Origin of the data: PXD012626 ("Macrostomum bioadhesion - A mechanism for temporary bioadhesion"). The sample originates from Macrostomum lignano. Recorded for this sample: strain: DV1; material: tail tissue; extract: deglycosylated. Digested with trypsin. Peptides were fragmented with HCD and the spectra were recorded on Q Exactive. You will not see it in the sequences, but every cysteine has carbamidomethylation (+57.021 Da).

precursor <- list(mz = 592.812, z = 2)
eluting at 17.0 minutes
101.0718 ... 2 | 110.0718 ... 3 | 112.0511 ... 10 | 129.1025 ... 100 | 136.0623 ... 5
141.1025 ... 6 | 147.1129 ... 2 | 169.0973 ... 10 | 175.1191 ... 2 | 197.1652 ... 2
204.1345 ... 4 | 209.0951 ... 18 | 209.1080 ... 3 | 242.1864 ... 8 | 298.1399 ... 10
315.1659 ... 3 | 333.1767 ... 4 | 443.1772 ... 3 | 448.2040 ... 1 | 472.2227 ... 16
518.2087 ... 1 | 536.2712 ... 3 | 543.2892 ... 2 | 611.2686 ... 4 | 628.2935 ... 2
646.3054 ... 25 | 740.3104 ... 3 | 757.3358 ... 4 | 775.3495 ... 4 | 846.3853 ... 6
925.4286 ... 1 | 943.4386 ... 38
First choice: IKPAEPTDEGK
ID confidence: 99%
Molecular formula: C51H85N13O19
Share of listed intensity explained: 78%
Bonds covered: 9 of 10
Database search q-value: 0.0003
Stretches of unproven order: P6-T7
What each peak is:
m/z 129.1025: y1-H2O
m/z 147.1129: y1
m/z 204.1345: y2
m/z 242.1864: b2
m/z 298.1399: int(PAE)
m/z 315.1659: y3-H2O
m/z 333.1767: y3
m/z 443.1772: int(EPTD)
m/z 448.2040: y4
m/z 472.2227: y9 2+
m/z 536.2712: y10 2+
m/z 611.2686: int(PAEPTD)
m/z 628.2935: y6-H2O
m/z 646.3054: y6
m/z 757.3358: y7-H2O
m/z 775.3495: y7
m/z 846.3853: y8
m/z 925.4286: y9-H2O
m/z 943.4386: y9